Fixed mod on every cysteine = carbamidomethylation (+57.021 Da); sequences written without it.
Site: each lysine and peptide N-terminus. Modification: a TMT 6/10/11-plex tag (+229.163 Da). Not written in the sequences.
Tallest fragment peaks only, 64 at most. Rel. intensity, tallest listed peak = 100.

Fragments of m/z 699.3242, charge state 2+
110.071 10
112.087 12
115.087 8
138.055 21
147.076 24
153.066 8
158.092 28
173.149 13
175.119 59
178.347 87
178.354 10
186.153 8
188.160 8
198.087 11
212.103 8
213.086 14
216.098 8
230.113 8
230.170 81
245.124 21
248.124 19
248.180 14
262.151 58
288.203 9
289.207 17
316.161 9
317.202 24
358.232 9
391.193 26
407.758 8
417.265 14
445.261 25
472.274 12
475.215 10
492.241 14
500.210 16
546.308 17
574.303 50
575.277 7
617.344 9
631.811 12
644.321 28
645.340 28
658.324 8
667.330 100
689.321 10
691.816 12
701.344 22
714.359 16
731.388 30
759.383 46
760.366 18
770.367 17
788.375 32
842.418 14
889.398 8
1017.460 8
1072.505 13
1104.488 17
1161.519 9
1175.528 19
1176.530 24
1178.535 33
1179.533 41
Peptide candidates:
- SQEANM[+15.9949]TESR (prob. 90%)
Calculated mass: 1396.6455 Da
Precursor mass error: -8.4 ppm
Bonds covered: 9 of 9
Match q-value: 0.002
Protein: Exophilin-5 (EXPH5, Q8NEV8)
Organism: Homo sapiens
Measured neutral mass: 1396.634 Da
Order not fixed by the main ion series: none
Ion assignments:
mz,ion
112.087,immonium R-NH3
158.092,y1-NH3
175.119,y1
230.170,tag ion
245.124,y2-NH3
262.151,y2
289.207,a1
317.202,b1
391.193,y3
417.265,a2
445.261,b2
475.215,y4-NH3
492.241,y4
546.308,a3
574.303,b3
575.277,y5-CH4SO
617.344,a4
645.340,b4
667.330,parent-CH4SO 2+
689.321,y6-CH4SO
731.388,a5
759.383,b5
842.418,b6-CH4SO
889.398,b6-NH3
1017.460,y9-CH4SO
1072.505,b8-CH4SO

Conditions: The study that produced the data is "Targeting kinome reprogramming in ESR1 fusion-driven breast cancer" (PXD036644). Species in the dataset: Homo sapiens and Mus musculus. Experimental condition: material: patient-derived xenograft tumor; clinical group: ER-positive breast cancer; fraction: 05. Proteolysis was carried out with trypsin. Mass spectrometer LTQ Orbitrap, fragmentation HCD.